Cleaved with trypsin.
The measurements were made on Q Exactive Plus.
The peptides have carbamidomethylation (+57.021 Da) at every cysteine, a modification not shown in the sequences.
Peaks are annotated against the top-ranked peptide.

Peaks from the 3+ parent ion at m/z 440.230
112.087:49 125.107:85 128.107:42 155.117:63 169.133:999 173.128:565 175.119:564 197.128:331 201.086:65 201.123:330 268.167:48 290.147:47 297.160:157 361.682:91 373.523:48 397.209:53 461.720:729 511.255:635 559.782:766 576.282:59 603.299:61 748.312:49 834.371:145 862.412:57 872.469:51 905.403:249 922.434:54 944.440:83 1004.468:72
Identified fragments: PV-CO internal at 169.133 | y9++ at 559.782 | y7++ at 461.720 | y8++ at 511.255 | a2+ at 173.128 | y1+ at 175.119 | PV internal at 197.128 | b2+ at 201.123 | y7-NH3+ at 905.403 | y4++ at 297.160 | y6-NH3+ at 834.371 | y5++ at 361.682 | y8-NH3+ at 1004.468 | AE internal at 201.086 | y10++ at 603.299 | y4-NH3+ at 576.282 | y7+ at 922.434 | PVAE internal at 397.209 | imm(R-NH3) at 112.087 | PVA internal at 268.167 | y9+++ at 373.523 | y2+ at 290.147
Match: LSPVAEEFRDR
Assignment confidence: 99%
PTMs: none
Chemical formula: C57H91N17O19
Calculated mass: 1317.6677 Da
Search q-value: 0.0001